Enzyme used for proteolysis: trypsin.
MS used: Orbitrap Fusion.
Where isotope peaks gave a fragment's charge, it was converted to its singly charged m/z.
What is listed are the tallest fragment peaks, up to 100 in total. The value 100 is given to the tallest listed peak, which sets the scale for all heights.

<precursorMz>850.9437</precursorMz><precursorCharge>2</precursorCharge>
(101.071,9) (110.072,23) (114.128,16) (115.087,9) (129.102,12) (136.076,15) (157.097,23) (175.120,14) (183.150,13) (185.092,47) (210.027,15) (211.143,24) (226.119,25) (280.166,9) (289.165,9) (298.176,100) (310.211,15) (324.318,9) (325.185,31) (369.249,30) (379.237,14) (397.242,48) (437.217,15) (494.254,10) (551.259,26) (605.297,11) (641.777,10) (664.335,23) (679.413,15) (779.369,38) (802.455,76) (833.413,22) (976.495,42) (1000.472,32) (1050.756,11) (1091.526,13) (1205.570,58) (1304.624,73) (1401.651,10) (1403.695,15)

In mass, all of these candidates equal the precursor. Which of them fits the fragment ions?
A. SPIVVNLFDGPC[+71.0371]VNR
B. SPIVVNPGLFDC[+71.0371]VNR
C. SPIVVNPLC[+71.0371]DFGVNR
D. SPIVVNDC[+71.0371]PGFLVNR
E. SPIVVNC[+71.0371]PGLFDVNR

The answer is SPIVVNDC[+71.0371]PGFLVNR, option D. A count of matched b and y ions gives 9 for A, 9 for B, 9 for C, 11 for D and 9 for E.

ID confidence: 0.90
What each peak is: 157.097 a2+, 175.120 y1+, 183.150 int PI-CO, 185.092 b2+, 211.143 int PI, 280.166 b3-H2O+, 289.165 y2+, 298.176 b3+, 310.211 int PIV, 369.249 a4+, 379.237 b4-H2O+, 397.242 b4+, 802.455 y7+, 976.495 y8+, 1091.526 y9+, 1205.570 y10+, 1304.624 y11+, 1403.695 y12+